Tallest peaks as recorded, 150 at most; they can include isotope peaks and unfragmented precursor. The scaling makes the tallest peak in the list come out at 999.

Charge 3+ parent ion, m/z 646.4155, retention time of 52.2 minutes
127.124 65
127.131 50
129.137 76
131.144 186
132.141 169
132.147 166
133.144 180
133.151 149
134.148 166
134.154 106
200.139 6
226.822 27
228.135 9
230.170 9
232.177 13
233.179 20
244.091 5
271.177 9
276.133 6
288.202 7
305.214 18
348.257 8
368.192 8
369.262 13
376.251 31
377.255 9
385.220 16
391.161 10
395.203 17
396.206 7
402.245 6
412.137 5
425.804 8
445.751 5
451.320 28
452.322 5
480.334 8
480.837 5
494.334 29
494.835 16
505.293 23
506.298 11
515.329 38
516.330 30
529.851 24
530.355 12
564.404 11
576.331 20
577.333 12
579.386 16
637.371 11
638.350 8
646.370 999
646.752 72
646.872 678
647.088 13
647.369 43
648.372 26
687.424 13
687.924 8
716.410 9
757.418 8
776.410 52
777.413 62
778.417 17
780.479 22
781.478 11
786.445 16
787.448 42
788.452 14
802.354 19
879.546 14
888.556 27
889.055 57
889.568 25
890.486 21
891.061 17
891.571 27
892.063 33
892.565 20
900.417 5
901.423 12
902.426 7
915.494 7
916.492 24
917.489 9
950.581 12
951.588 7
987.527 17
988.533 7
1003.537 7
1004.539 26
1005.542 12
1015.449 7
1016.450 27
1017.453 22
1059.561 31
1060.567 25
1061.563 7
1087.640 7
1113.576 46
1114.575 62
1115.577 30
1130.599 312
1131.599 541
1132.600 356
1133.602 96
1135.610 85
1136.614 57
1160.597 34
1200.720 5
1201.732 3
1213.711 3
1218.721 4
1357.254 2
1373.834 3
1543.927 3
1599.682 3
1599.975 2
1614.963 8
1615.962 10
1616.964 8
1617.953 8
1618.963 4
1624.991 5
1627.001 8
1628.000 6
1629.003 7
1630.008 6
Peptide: (+304.21)-K(+304.21)LHAVSEIK(+304.21) (confidence 90%)
Elemental formula: C70[13C]21H156N16[15N]6O22; Theoretical neutral mass: 1936.2291 Da; Precursor mass error: -2.3 ppm; Share of listed intensity explained: 26%; Backbone bonds with an ion: 7 of 8; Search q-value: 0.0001; Taxon: Bdellovibrio bacteriovorus; Observed mass: 1936.225 Da; Residues the ladder does not order: S6-E7
Fragment ions: 127.124 tag reporter | 127.131 tag reporter | 129.137 tag reporter | 131.144 tag reporter | 132.141 tag reporter | 132.147 tag reporter | 133.144 tag reporter | 133.151 tag reporter | 134.148 tag reporter | 134.154 tag reporter | 305.214 intact tag | 369.262 b1(2+) | 425.804 b2(2+) | 451.320 y1 | 452.322 y1 M+1 | 494.334 b3(2+) | 494.835 b3(2+) M+1 | 529.851 b4(2+) | 530.355 b4(2+) M+1 | 564.404 y2 | 579.386 b5(2+) | 687.424 b7(2+) | 687.924 b7(2+) M+1 | 780.479 y4 | 781.478 y4 M+1 | 879.546 y5 | 950.581 y6 | 951.588 y6 M+1 | 1087.640 y7 | 1200.720 y8 | 1201.732 y8 M+1 | 1373.834 b7
Apparently also in the isolation window: (+304.21)-AEAAEINLR, 2+, precursor 645.87. Ions: 288.202 y2 | 402.245 y3 | 505.293 b2 | 515.329 y4 | 576.331 b3 | 647.369 b4 | 776.410 b5 | 786.445 y7 | 915.494 y8 | 1003.537 b7

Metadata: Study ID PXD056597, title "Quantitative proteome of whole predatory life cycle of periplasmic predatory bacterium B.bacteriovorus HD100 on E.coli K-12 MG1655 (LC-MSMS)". The sample under study is from Bdellovibrio bacteriovorus HD100. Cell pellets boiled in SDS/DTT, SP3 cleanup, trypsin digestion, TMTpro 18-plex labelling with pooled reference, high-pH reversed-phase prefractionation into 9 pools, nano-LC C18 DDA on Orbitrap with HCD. Sample conditions: strain: HD100 and K-12 MG1655; material: cell pellet; genotype: wild type; medium: Ca/HEPES buffer. Proteins were subjected to digestion with trypsin. Recorded on Orbitrap Fusion Lumos.